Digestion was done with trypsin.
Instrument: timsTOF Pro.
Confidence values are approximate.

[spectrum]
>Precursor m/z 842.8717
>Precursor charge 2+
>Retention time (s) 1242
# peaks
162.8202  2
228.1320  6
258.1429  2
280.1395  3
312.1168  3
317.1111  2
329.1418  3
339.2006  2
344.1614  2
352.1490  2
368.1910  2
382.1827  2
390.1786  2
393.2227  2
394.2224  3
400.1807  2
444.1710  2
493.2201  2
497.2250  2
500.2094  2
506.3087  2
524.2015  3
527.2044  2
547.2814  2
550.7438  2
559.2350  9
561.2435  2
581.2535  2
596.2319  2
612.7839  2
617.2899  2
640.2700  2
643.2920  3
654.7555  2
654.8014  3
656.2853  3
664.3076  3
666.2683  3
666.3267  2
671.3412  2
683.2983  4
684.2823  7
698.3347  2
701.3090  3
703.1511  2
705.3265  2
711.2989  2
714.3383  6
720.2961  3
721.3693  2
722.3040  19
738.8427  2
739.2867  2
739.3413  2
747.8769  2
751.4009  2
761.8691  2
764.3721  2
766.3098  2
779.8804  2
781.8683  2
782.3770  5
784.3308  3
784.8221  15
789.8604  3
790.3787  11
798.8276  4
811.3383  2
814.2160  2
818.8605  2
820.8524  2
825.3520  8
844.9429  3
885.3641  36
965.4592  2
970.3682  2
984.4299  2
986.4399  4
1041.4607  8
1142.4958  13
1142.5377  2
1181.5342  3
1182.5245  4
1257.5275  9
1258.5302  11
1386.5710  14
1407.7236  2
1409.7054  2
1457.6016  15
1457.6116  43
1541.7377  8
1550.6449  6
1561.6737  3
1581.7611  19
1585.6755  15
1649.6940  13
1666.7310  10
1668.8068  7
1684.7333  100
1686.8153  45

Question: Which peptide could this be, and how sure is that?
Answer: VQAEDTGVYYC[+57.0215]HSR
How sure: 99%

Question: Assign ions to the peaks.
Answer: y4 = 559.2350; y5 = 722.3040; y6 = 885.3641; y7 = 984.4299; y8 = 1041.4607; y9 = 1142.4958; y10 = 1257.5275; y11 = 1386.5710; y12 = 1457.6116; y13 = 1585.6755; b2 = 228.1320; b7 = 701.3090; y3-NH3 = 382.1827; y12-H2O++ = 720.2961; y13-H2O++ = 784.3308; y13-NH3++ = 784.8221; b7-H2O = 683.2983; b7-NH3 = 684.2823; b8-H2O = 782.3770; precursor = 1684.7333; TGV internal = 258.1429; QAE internal = 329.1418; QAED internal = 444.1710; y10 isotope = 1258.5302

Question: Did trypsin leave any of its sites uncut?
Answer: There are none.

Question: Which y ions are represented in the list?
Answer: y4, y5, y6, y7, y8, y9, y10, y11, y12 and y13.